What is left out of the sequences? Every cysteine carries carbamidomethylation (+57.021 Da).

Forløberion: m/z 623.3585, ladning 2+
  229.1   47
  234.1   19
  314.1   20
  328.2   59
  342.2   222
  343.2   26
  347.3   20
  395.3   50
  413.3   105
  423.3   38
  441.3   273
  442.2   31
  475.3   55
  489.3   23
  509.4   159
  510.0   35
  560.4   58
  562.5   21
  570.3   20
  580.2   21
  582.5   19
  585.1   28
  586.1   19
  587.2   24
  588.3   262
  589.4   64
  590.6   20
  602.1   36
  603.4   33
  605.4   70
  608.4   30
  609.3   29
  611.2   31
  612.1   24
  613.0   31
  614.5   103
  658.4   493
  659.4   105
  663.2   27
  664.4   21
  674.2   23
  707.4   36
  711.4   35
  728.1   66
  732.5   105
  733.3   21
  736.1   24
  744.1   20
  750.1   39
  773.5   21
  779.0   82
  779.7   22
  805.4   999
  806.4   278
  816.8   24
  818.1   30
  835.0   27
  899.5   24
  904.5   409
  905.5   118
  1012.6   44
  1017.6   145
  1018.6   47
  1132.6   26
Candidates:
1. IDIVFPDVISK - very high
Modified residues: none | Error: +0.6 ppm | Share of listed intensity explained: 76% | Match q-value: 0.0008 | Source protein: FRAS1-related extracellular matrix protein 2 (FREM2, Q5SZK8) | Location: 1417-1427 | Organism: Homo sapiens | Cleavage: one end was not made by the enzyme
Labelled peaks:
m/z 229.1: b2+
m/z 234.1: y2+
m/z 342.2: b3+
m/z 347.3: y3+
m/z 413.3: a4+
m/z 423.3: b4-H2O+
m/z 441.3: b4+
m/z 442.2: b4+ isotope
m/z 509.4: y9++
m/z 560.4: a5+
m/z 570.3: b5-H2O+
m/z 588.3: b5+
m/z 589.4: b5+ isotope
m/z 614.5: precursor-H2O++
m/z 658.4: y6+
m/z 659.4: y6+ isotope
m/z 805.4: y7+
m/z 806.4: y7+ isotope
m/z 899.5: b8+
m/z 904.5: y8+
m/z 905.5: y8+ isotope
m/z 1012.6: b9+
m/z 1017.6: y9+
m/z 1018.6: y9+ isotope
m/z 1132.6: y10+

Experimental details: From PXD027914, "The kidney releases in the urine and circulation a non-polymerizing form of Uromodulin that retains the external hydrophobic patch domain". Sample organism: Homo sapiens. Sample details: method: Orbitrap Fusion Lumos, trypsin digest, CID. The digesting enzyme was trypsin. Fragmentation mode: CID. MS2 resolution: low (0.5 m/z tolerance).